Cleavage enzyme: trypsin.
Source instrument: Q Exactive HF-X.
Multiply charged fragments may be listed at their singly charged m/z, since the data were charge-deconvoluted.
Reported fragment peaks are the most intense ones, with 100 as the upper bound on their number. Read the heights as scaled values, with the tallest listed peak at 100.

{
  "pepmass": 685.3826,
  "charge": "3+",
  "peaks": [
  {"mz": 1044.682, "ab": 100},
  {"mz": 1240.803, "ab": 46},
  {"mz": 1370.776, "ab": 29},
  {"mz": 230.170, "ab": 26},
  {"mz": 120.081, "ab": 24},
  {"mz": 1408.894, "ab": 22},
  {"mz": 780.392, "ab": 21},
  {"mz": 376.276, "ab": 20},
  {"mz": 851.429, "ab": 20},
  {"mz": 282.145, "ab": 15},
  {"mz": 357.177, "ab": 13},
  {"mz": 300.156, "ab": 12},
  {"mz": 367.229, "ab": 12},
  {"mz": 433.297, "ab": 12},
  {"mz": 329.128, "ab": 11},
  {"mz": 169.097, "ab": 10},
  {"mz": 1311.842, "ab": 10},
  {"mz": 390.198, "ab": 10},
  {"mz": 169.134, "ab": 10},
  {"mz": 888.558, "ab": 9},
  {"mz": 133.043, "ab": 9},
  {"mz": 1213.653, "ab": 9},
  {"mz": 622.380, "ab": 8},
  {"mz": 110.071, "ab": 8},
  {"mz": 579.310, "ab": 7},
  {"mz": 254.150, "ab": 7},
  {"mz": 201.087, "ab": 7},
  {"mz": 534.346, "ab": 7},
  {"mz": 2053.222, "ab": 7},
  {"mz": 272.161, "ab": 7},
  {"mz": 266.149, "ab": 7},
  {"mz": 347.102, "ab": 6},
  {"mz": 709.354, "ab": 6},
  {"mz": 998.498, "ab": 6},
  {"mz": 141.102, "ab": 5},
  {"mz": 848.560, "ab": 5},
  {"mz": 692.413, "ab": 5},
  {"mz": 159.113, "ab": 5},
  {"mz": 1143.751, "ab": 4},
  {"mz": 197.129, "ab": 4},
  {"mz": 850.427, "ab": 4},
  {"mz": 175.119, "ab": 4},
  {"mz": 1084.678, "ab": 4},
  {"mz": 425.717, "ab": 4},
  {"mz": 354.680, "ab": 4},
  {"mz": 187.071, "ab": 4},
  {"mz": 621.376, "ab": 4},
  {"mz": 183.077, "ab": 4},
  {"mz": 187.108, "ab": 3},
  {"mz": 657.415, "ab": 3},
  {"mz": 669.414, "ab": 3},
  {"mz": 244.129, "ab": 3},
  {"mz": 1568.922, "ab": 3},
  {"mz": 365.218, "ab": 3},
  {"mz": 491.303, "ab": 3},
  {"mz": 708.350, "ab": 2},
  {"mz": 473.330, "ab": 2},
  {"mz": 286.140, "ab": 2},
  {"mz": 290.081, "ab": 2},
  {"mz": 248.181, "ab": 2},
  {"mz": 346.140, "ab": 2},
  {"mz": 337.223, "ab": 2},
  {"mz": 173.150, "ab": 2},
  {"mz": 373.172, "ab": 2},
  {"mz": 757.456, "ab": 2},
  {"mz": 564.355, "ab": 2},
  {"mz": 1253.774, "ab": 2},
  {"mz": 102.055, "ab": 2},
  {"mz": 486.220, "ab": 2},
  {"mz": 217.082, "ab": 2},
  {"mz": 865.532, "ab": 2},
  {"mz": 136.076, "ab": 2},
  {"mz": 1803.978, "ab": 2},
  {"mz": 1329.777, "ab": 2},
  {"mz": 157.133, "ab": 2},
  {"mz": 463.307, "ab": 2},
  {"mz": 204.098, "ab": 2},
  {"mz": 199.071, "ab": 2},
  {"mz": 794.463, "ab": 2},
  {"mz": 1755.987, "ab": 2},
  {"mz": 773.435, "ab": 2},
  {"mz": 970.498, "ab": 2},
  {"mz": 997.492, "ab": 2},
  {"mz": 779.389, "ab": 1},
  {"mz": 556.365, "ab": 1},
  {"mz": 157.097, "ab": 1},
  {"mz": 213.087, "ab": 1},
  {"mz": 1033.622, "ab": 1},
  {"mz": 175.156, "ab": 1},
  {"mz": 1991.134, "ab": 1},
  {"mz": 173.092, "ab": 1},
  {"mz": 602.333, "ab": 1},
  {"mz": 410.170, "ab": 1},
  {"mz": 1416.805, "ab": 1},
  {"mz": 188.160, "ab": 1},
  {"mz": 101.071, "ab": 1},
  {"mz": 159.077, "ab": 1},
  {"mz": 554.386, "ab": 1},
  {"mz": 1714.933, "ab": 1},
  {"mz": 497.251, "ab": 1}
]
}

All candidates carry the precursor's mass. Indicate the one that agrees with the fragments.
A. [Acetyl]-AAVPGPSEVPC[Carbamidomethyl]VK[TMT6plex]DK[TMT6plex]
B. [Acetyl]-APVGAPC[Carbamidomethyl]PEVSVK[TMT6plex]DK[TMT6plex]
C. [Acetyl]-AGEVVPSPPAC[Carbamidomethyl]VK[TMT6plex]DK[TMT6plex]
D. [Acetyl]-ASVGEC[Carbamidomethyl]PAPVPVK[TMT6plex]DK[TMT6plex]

D, which is [Acetyl]-ASVGEC[Carbamidomethyl]PAPVPVK[TMT6plex]DK[TMT6plex]. Per candidate, the matched b and y ions number 4 for A, 3 for B, 4 for C and 13 for D.

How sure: 99%
Annotated peaks: imm E at 102.055, imm C(cam) at 133.043, a2+ at 173.092, b2-H2O+ at 183.077, b2+ at 201.087, tag ion at 230.170, internal SVG at 244.129, internal PAP at 266.149, a3+ at 272.161, b3-H2O+ at 282.145, internal VGE at 286.140, b3+ at 300.156, internal C[Carbamidomethyl]PA at 329.128, internal GEC[Carbamidomethyl] at 347.102, b4+ at 357.177, internal PAPV at 365.218, internal SVGE at 373.172, y1+ at 376.276, b5+ at 486.220, y2+ at 491.303, internal PVK[TMT6plex] at 554.386, internal PVK[TMT6plex]D at 669.414, y3+ at 848.560, internal PVPVK[TMT6plex]D at 865.532, y5+ at 1044.682, y6+ at 1143.751, y7+ at 1240.803, y8+ at 1311.842, y9+ at 1408.894, y10+ at 1568.922